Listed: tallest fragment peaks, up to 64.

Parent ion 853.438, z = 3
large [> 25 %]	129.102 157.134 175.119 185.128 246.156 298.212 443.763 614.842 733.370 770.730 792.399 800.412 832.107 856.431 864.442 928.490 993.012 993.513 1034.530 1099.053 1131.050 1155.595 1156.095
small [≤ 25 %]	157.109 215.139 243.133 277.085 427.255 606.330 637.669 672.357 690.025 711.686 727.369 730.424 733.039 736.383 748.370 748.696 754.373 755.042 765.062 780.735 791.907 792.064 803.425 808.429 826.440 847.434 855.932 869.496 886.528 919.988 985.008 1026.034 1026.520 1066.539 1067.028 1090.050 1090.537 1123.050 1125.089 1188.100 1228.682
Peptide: ALIEM[Oxidation]EKQQQDQVDRNIKEAR, high
Molecular formula: C105H180N34O38S
Calculated mass: 2557.2918 Da
Matched intensity: 69%
Cleavages seen: 14 of 20
Protein: Non-POU domain-containing octamer-binding protein (NONO, Q15233)
Species: Homo sapiens
Observed mass: 2557.292 Da
Ion assignments: y1 +R = 175.119 | y2 +A = 246.156 | y6 = 730.424 | y7 +R = 886.528 | y7++ = 443.763 | y10 +QVD = 1228.682 | y10++ = 614.842 | y11++ +D = 672.357 | y12++ +Q = 736.383 | y13++ +Q = 800.412 | y14++ +Q = 864.442 | y15++ +K = 928.490 | y16++ +E = 993.012 | y17++ +M[Oxidation] = 1066.539 | y18++ +E = 1131.050 | y18+++ = 754.373 | y19+++ +I = 792.064 | b2 +AL = 185.128 | b3 +I = 298.212 | b4 +E = 427.255 | y1-H2O = 157.109 | y7-NH3 = 869.496 | y10-NH3++ = 606.330 | y13-NH3++ = 791.907 | y14-NH3++ = 855.932 | y17-CH4SO++ = 1034.530 | y18-CH4SO++ = 1099.053 | a2 = 157.134 | parent-CH4SO+++ = 832.107 | parent-H2O+++ = 847.434 | IE-CO internal = 215.139 | IE internal = 243.133 | EM[Oxidation] internal = 277.085 | y14-NH3++ isotope = 856.431 | y16++ isotope = 993.513

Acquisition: Source organism: Homo sapiens. The sample: clinical group: histologically normal; time: fetal; material: ovary; extract: basic reversed-phase peptide fractionation; method: basic reversed-phase fractionation, LTQ Orbitrap Elite; fraction: 13. Proteolytic enzyme: trypsin. The spectra were recorded with HCD fragmentation.